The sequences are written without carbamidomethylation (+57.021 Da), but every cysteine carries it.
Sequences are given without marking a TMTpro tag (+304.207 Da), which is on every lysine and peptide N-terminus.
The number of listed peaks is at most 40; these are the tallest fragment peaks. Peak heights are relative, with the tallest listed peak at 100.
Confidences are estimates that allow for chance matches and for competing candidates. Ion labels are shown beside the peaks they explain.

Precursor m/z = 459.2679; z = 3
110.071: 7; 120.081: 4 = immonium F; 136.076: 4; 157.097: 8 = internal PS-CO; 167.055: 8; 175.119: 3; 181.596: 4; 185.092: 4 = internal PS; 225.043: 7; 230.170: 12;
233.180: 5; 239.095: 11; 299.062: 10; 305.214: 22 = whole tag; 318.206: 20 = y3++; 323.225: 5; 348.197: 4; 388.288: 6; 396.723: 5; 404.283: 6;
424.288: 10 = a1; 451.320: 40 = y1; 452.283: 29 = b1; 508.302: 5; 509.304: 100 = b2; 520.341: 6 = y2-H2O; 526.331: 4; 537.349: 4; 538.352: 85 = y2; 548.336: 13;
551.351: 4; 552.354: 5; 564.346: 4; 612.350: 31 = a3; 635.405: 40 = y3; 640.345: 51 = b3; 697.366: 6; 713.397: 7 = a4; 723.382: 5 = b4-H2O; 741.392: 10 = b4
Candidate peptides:
1. FGMTPSK | 99%
Calculated monoisotopic mass: 1374.7827 Da | Error: -0.6 ppm | Backbone bonds with an ion: 6 of 6 | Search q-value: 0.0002 | Measured neutral mass: 1374.782 Da | Residues whose order the peaks leave open: none

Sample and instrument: Origin (species): Mus musculus. Recorded for this sample: material: liver; mixed channels: liver from 8 mouse strains (129S1/SvImJ, A/J, C57BL/6J, CAST/EiJ, NOD/ShiLtJ, NZO/HlLtJ, PWK/PhJ, WSB/EiJ). Digestion: trypsin. The peptide ions were fragmented by HCD; the mass spectrometer was Orbitrap Eclipse.